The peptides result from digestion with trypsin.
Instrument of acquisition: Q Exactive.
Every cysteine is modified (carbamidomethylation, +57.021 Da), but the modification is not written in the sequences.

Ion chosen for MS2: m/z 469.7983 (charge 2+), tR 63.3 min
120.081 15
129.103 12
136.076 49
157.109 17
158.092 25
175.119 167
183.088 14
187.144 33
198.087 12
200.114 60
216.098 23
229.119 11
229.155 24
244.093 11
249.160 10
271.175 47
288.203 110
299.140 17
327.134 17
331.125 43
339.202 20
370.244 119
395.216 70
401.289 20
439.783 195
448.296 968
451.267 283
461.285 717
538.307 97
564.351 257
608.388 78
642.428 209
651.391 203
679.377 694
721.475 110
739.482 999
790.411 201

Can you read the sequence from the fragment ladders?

Given a precursor m/z of 469.7983 and a charge of 2+, the neutral mass equals 937.582 Da.

With water plus a proton (19.018) as the starting point, the y ladder from the C-terminus reads:
y1 175.119: +156.101 = R
y2 288.203: +113.084 = L/I
y3 401.289: +113.086 = L/I
y? 642.428: +241.139 = tentatively L/I + Q, order unknown
y? 739.482: +97.054 = P
Subtract the last y ion from the whole peptide (MH+): 199.11 = tentatively A + Q, order unknown

We read the b series from the N-terminus, starting from a proton (1.007):
b? 200.114: +199.107 = tentatively A + Q, order unknown
b? 538.307: +338.193 = a gap, left open
b? 651.391: +113.084 = L/I
From the final b ion to the full peptide (MH+, water subtracted): 269.19 = tentatively L/I + R, order unknown

From these steps alone: [gap 199.107]P[gap 241.139]LLR. L is written for L/I.

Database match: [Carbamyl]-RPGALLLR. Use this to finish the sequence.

[Carbamyl]-R accounts for the 199.107 gap (calc. 199.107).
GAL accounts for the 241.139 gap (calc. 241.143).
The peptide's calculated mass is 937.582 Da.

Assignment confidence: 0.85
Ion assignments: 157.109: y1-H2O, 158.092: y1-NH3, 175.119: y1, 200.114: b1, 271.175: y2-NH3, 288.203: y2, 339.202: int PGAL, 370.244: y7^2, 401.289: y3, 461.285: p-NH3^2, 538.307: b5, 642.428: y6, 651.391: b6, 739.482: y7